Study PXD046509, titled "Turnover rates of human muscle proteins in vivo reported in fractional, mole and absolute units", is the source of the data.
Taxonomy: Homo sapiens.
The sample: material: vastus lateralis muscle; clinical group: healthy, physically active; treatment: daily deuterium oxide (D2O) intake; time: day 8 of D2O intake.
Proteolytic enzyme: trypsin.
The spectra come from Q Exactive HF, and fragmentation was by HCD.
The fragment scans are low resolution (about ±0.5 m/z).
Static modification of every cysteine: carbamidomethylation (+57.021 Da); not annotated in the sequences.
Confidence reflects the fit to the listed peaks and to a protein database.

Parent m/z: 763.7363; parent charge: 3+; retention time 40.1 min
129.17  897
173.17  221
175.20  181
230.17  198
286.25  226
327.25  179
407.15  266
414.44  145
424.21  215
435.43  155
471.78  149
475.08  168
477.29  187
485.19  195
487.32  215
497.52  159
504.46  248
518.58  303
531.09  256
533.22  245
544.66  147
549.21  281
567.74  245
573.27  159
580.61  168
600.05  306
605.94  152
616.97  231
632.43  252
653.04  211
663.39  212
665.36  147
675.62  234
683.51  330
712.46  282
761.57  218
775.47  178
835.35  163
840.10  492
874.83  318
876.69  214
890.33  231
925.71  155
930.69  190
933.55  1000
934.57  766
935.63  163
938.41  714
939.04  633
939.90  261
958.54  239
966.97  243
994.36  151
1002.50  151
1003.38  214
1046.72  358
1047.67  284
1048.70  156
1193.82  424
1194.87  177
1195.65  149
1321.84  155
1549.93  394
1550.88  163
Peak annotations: y1-H2O at 129.17; b1 at 173.17; b2 at 286.25; b3 at 414.44; b8++ or y12+++ at 485.19; b9++ at 549.21; y5 at 632.43; y6 at 761.57; y13++ at 775.47; y7 at 876.69; y15++ at 890.33; y8 at 933.55; y8 isotope at 934.57; y16++ at 938.41; b17++ at 994.36; y9 at 1046.72; y9 isotope at 1047.67; y10 at 1193.82; y10 isotope at 1194.87; y11 at 1321.84; y13 at 1549.93; y13 isotope at 1550.88
Leading candidate: (+43.01)-ELKPTKPMQFLGDEETVRK
How sure: favoured
Precursor neutral mass: 2288.187 Da